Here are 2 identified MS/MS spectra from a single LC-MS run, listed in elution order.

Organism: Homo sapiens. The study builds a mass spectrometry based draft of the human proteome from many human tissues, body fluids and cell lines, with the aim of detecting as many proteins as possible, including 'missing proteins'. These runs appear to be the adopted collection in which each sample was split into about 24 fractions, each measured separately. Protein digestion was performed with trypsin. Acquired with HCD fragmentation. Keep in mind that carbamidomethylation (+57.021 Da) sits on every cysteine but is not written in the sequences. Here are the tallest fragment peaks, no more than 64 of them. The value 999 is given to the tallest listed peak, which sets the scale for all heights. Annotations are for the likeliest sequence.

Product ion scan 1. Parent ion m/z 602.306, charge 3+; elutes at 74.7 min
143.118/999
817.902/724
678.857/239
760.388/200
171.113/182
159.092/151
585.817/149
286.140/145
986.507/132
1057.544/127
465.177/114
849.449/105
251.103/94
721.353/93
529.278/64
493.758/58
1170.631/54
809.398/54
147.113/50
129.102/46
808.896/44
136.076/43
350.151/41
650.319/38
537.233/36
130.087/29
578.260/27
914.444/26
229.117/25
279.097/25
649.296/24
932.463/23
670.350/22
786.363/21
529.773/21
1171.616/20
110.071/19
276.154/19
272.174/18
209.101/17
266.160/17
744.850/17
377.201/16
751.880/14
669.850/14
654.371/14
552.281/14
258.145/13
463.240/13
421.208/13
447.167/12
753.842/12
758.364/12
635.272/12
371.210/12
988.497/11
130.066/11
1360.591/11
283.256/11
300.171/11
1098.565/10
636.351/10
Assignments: 147.113 [y1]; 276.154 [y2]; 377.201 [y3]; 537.233 [y4]; 650.319 [y5]; 721.353 [y6]; 849.449 [y7]; 986.507 [y8]; 493.758 [y8++]; 1057.544 [y9]; 529.278 [y9++]; 1170.631 [y10]; 585.817 [y10++]; 678.857 [y11++]; 760.388 [y12++]; 817.902 [y13++]; 171.113 [b2]; 286.140 [b3]; 129.102 [y1-H2O]; 130.087 [y1-NH3]; 130.066 [y2-NH3++]; 669.850 [y11-H2O++]; 670.350 [y11-NH3++]; 751.880 [y12-NH3++]; 808.896 [y13-H2O++]; 143.118 [a2]; 258.145 [a3]; 209.101 [int. AH]; 229.117 [int. ID]; 251.103 [int. DY-CO]; 266.160 [int. HK]; 272.174 [int. WL-CO]; 279.097 [int. DY]; 300.171 [int. WL]; 350.151 [int. YW]; 371.210 [int. WLA]; 465.177 [int. DYW]; 578.260 [int. IDYW]; 110.071 [H immonium]; 136.076 [Y immonium]; 159.092 [W immonium]; 809.398 [y13-H2O++ 13C]
Candidate: GIDYWLAHKALCTEK (confident, 99%)

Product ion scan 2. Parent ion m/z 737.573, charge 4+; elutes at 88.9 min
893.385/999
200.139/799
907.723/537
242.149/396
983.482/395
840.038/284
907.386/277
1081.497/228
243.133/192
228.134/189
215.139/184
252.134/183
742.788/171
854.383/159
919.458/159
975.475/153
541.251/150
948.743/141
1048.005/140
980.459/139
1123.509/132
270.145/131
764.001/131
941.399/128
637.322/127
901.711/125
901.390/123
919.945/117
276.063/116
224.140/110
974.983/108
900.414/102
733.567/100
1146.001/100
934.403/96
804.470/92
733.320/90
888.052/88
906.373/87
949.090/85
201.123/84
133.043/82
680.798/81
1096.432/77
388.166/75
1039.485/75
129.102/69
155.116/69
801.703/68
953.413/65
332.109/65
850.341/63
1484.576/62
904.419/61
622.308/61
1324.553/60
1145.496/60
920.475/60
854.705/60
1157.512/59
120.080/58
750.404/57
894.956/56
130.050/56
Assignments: 637.322 [y5]; 750.404 [y6]; 980.459 [y8]; 1081.497 [y9]; 541.251 [y9++]; 900.414 [y15++]; 1145.496 [y19++]; 764.001 [y19+++]; 801.703 [y20+++]; 840.038 [y21+++]; 893.385 [y22+++]; 270.145 [b2]; 934.403 [b23+++]; 129.102 [y1-H2O]; 252.134 [b2-H2O]; 242.149 [a2]; 733.320 [prec-NH3++++]; 332.109 [int. TDD]; 120.080 [F immonium]; 133.043 [C(cam) immonium]; 733.567 [prec-NH3++++ 13C]; 1146.001 [y19++ 13C]
Candidate: [Acetyl]-NICDISCDKFLDDDITDDIMCAKK (probable, 90%)